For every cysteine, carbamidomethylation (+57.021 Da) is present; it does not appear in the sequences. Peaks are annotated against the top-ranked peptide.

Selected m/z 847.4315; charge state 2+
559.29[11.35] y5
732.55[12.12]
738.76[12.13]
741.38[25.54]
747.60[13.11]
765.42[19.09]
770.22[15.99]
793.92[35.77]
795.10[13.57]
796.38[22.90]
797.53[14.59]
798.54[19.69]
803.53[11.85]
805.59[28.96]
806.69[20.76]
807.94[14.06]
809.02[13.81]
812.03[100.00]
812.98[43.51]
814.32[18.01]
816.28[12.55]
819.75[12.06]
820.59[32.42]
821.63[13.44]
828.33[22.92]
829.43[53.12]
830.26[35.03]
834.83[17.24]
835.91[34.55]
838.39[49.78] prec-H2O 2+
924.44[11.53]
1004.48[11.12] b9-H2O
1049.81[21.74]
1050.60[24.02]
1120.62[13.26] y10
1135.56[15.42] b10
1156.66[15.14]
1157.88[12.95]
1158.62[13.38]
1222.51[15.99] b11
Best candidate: NIQAFAETFLSNPNK
Estimated probability: 0.90
Mods: none
Molecular formula: C76H116N20O24
Calculated mass: 1692.8471 Da
Intensity explained: 13%
Order not fixed by the main ion series: N1-F5, A6-L10, N12-K15

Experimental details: Proteins were cut into peptides with trypsin. The fragmentation method was CID. MS2 resolution: low (0.5 m/z tolerance).